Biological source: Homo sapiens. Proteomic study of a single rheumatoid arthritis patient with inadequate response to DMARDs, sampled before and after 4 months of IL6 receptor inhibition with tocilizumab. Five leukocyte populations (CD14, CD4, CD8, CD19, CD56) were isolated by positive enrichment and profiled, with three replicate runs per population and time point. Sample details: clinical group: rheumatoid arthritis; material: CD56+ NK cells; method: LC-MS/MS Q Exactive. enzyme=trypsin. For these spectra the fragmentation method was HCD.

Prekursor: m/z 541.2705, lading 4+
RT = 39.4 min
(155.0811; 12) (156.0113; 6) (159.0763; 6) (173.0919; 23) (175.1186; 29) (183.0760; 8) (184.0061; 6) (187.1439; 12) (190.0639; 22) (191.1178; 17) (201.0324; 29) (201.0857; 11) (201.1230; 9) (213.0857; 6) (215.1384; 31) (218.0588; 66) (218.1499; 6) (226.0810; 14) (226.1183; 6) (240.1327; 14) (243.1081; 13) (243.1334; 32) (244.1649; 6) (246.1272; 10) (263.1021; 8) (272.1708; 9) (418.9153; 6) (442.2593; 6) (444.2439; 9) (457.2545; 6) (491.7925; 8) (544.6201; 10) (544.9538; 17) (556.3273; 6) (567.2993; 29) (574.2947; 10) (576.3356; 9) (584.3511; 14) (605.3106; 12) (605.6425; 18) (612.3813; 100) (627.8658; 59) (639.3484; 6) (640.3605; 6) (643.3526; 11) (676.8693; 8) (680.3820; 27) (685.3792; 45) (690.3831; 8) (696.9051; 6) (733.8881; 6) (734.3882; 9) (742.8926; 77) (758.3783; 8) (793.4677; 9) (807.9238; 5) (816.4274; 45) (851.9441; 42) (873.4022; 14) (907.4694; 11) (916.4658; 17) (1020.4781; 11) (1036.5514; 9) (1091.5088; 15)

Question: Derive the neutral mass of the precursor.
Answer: It comes to 2161.053 Da, via (m/z − 1.00728) × 4.

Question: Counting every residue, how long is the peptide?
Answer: 19 amino acid residues.

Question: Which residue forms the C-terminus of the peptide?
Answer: R = arginine.

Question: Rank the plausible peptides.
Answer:
1. GC[Carbamidomethyl]IEAFDDSGKVRDPQLVR | firm

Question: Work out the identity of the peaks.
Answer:
  173.09 internal EA-CO
  175.12 y1
  183.08 internal EA-H2O
  190.06 a2
  201.09 internal EA
  213.09 internal DP
  215.14 internal IE-CO
  218.06 b2
  226.12 internal PQ
  243.13 internal IE
  263.10 internal FD
  418.92 y11+++
  442.26 y7++
  457.25 y12+++
  491.79 y8++
  544.62 y14+++
  544.95 y14+++ 13C
  584.35 y10++
  612.38 y5
  627.87 y11++
  676.87 y12-NH3++
  685.38 y12++
  733.89 y13-H2O++
  734.39 y13-H2O++ 13C
  742.89 y13++
  816.43 y14++
  851.94 y15++
  907.47 y16-H2O++
  916.47 y16++
Probable second peptide in the scan: NQTLQNEILGHTPR (3+, m/z 540.95): b2 243.11, y2 272.17, y5 567.30, y6 680.38, y7 793.47, y9 1036.55